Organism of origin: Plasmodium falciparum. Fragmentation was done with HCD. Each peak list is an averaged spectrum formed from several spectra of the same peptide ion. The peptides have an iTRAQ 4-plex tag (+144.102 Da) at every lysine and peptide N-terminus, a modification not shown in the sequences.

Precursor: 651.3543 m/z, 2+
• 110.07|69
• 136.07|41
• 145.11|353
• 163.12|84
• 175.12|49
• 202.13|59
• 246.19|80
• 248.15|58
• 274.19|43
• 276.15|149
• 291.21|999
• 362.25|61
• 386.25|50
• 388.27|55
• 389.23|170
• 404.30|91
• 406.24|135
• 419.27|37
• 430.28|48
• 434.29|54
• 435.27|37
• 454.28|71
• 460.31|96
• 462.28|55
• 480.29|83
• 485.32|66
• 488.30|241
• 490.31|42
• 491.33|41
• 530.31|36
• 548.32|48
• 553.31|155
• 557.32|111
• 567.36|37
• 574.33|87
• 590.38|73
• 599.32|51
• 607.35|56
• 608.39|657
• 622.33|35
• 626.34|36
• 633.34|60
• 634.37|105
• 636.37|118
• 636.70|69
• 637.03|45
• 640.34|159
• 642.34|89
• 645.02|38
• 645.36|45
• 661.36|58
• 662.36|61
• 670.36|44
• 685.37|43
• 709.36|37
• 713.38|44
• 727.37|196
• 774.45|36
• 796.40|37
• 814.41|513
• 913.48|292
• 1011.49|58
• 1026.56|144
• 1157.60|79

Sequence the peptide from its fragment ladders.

Precursor neutral mass is 1300.694 Da (m/z 651.3543, charge state 2+).

We read the y series from the C-terminus, starting from water plus a proton (19.018):
y1 291.21: +272.19 = K(+144.10)
y2 406.24: +115.03 = D
y3 553.31: +147.07 = F
y4 640.34: +87.03 = S
y5 727.37: +87.03 = S
y6 814.41: +87.04 = S
y7 913.48: +99.07 = V
y8 1026.56: +113.08 = L/I
Final y -> MH+: 275.14 = M with the terminal +144.10

b ladder as read from the N-terminus, with a proton (1.007) as the base:
b1 276.15: +275.14 = M with the terminal +144.10
b2 389.23: +113.08 = L/I
b3 488.30: +99.07 = V
b5 662.36: +174.06 = a gap that fits A + C, or S + S (order open)
b? 1011.49: +349.13 = a gap that fits W + Y (order open)
Spacing between the final b ion and MH+ minus water: 272.20 = K(+144.10)

The matching peptide is MIVSSSFDK; 1300.694 Da is its calculated mass. The ladders do not distinguish L from I.

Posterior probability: 99%
Interpreted peaks:
145.11	whole tag
248.15	a1
274.19	y1-NH3
276.15	b1
291.21	y1
389.23	b2
406.24	y2
460.31	a3
488.30	b3
553.31	y3
557.32	b4-H2O
622.33	y4-H2O
634.37	a5
640.34	y4
642.34	prec-H2O(2+)
662.36	b5
709.36	y5-H2O
727.37	y5
796.40	y6-H2O
814.41	y6
913.48	y7
1011.49	b8
1026.56	y8